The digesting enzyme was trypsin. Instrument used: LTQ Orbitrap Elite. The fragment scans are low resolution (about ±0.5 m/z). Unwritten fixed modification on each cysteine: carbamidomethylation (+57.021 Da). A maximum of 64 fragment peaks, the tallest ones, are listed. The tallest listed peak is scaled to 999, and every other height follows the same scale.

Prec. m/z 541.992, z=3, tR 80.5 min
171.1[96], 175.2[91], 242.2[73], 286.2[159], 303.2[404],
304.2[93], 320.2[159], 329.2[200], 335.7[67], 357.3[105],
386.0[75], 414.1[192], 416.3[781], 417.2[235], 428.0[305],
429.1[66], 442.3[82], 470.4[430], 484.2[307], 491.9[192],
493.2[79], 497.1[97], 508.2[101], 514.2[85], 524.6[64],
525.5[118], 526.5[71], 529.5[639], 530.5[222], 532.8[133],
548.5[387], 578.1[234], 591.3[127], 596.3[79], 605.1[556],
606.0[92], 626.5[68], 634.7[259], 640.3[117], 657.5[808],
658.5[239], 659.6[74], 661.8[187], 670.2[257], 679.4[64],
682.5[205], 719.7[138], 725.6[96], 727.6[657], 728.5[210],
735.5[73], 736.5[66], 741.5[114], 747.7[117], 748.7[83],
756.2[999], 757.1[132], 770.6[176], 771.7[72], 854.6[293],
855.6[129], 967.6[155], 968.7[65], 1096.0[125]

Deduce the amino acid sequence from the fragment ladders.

The 3+ precursor ion, m/z 541.992, has neutral mass 1622.954 Da.

y-ion ladder, read starting at the C-terminus, from H2O plus a proton (19.018):
y1 175.2: +156.2 = R
y2 303.2: +128.0 = K/Q
y3 416.3: +113.1 = L/I
y4 529.5: +113.2 = L/I
y5 657.5: +128.0 = K/Q
y6 770.6: +113.1 = L/I
From the last y ion to the whole peptide (MH+): 853.4 = a gap, left open

We read the b series from the N-terminus, starting from a proton (1.007):
b2 171.1: +170.1 = tentatively A + V, or G + L/I, order unknown
b3 286.2: +115.1 = D
b4 357.3: +71.1 = A
b5 470.4: +113.1 = L/I
b6 626.5: +156.1 = R
b7 741.5: +115.0 = D
b8 854.6: +113.1 = L/I
b9 967.6: +113.0 = L/I

Result: {170.1}DALRDLL(K/Q)LL(K/Q)R, incomplete where a mass is shown. Any L could be I.

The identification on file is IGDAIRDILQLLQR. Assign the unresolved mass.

The gap of 170.1 is IG, calculated 170.106.
The peptide's calculated mass is 1622.947 Da.

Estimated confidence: almost certain
Peaks accounted for: {"b(2)": 171.1, "y(1)": 175.2, "b(3)": 286.2, "y(2)": 303.2, "a(4) or y(5)++": 329.2, "b(4)": 357.3, "y(3)": 416.3, "y(3) isotope": 417.2, "b(8)++": 428.0, "y(7)++ or a(5)": 442.3, "b(5)": 470.4, "b(9)++": 484.2, "y(4)": 529.5, "y(4) isotope": 530.5, "b(10)++": 548.5, "y(9)++": 578.1, "b(11)++": 605.1, "b(6)": 626.5, "y(10)++": 634.7, "y(5)": 657.5, "y(5) isotope": 658.5, "b(12)++": 661.8, "y(11)++": 670.2, "b(13)++": 725.6, "y(12)++": 727.6, "b(7)": 741.5, "y(13)++": 756.2, "y(6)": 770.6, "y(6) isotope": 771.7, "b(8)": 854.6, "b(8) isotope": 855.6, "b(9)": 967.6, "b(9) isotope": 968.7}